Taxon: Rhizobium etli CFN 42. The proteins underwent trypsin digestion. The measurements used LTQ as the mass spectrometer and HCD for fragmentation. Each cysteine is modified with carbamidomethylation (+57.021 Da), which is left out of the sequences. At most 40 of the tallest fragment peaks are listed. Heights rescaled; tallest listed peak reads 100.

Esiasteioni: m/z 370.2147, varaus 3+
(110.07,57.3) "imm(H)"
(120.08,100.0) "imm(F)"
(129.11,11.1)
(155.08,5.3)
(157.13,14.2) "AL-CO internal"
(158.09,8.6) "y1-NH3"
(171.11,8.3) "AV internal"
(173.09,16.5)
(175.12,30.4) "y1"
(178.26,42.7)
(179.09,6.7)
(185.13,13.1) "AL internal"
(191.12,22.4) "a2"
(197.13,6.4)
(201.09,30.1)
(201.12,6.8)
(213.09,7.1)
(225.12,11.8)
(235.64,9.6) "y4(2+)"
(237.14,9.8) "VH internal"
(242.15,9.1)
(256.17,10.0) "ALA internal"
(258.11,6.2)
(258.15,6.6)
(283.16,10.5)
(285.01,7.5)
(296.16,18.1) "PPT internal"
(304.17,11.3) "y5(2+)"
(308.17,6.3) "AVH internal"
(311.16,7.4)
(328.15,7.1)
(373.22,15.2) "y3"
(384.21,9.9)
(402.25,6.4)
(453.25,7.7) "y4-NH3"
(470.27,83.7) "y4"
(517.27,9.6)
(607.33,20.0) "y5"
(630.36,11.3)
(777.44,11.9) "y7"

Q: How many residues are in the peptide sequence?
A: 10 residues in total.

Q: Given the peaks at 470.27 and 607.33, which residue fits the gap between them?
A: That is a gap of 137.06, so it matches histidine (H) (residue mass 137.06).

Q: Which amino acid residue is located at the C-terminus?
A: Arginine, written R.

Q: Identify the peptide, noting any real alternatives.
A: FALAVHPPTR, 0.99

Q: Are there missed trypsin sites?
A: No missed cleavages.

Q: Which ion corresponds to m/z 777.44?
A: m/z 777.44 is y7: the last 7 residues (AVHPPTR), charge 1+.